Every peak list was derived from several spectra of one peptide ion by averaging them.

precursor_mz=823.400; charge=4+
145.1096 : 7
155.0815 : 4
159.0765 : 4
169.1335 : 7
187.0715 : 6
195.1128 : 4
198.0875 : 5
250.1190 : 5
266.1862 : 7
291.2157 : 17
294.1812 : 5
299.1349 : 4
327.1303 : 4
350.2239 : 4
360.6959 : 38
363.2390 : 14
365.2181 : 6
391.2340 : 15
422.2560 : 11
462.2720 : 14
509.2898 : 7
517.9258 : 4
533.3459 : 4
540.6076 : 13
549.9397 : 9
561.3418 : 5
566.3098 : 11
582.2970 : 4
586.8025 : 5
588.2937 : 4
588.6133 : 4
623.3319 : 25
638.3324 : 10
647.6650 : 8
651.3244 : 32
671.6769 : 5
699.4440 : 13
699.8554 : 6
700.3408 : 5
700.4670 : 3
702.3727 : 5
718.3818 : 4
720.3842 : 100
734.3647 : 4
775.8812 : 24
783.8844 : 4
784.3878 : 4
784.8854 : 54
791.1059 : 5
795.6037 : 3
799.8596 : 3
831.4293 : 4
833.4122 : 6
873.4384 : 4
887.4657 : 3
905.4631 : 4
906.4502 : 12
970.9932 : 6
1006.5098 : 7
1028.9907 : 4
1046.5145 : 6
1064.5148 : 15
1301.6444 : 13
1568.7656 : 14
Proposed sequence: [iTRAQ4plex]-AGGPK[iTRAQ4plex]PC[Carbamidomethyl]SEEPS[Phospho]TPPPVAVGTGEPGGSMK[iTRAQ4plex] [leaning]; or [iTRAQ4plex]-AGGPK[iTRAQ4plex]PC[Carbamidomethyl]SEEPST[Phospho]PPPVAVGTGEPGGSMK[iTRAQ4plex] [doubtful]
From protein: Smoothelin (Smtn, Q921U8)
Fragment ions, assuming the first:
145.1096 : 7 "tag ion"
155.0815 : 4 "internal GP"
159.0765 : 4 "internal GT"
169.1335 : 7 "unassigned"
187.0715 : 6 "internal GE"
195.1128 : 4 "internal PP"
198.0875 : 5 "unassigned"
250.1190 : 5 "unassigned"
266.1862 : 7 "unassigned"
291.2157 : 17 "y_1"
294.1812 : 5 "internal PPV"
299.1349 : 4 "internal PGGS"
327.1303 : 4 "unassigned"
350.2239 : 4 "b_5^2"
360.6959 : 38 "y_6^2"
363.2390 : 14 "unassigned"
365.2181 : 6 "internal PPVA"
391.2340 : 15 "internal PPPV"
422.2560 : 11 "y_2"
462.2720 : 14 "internal PPPVA"
509.2898 : 7 "y_3"
517.9258 : 4 "unassigned"
533.3459 : 4 "unassigned"
540.6076 : 13 "unassigned"
549.9397 : 9 "unassigned"
561.3418 : 5 "internal PPPVAV"
566.3098 : 11 "y_4"
582.2970 : 4 "y_11^2"
586.8025 : 5 "b_9^2"
588.2937 : 4 "unassigned"
588.6133 : 4 "unassigned"
623.3319 : 25 "y_5"
638.3324 : 10 "unassigned"
647.6650 : 8 "unassigned"
651.3244 : 32 "b_10^2"
671.6769 : 5 "unassigned"
699.4440 : 13 "b_5"
699.8554 : 6 "b_11^2"
700.3408 : 5 "unassigned"
700.4670 : 3 "unassigned"
702.3727 : 5 "y_6-H2O"
718.3818 : 4 "unassigned"
720.3842 : 100 "y_6"
734.3647 : 4 "b_12-H3PO4^2"
775.8812 : 24 "unassigned"
783.8844 : 4 "unassigned"
784.3878 : 4 "unassigned"
784.8854 : 54 "b_13-H3PO4^2"
791.1059 : 5 "unassigned"
795.6037 : 3 "unassigned"
799.8596 : 3 "unassigned"
831.4293 : 4 "unassigned"
833.4122 : 6 "b_14-H3PO4^2"
873.4384 : 4 "unassigned"
887.4657 : 3 "unassigned"
905.4631 : 4 "unassigned"
906.4502 : 12 "y_8"
970.9932 : 6 "unassigned"
1006.5098 : 7 "unassigned"
1028.9907 : 4 "b_17^2"
1046.5145 : 6 "y_10-H2O"
1064.5148 : 15 "y_10"
1301.6444 : 13 "b_10"
1568.7656 : 14 "b_13-H3PO4"

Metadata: Organism(s): Mus musculus. Method used for fragmentation: HCD.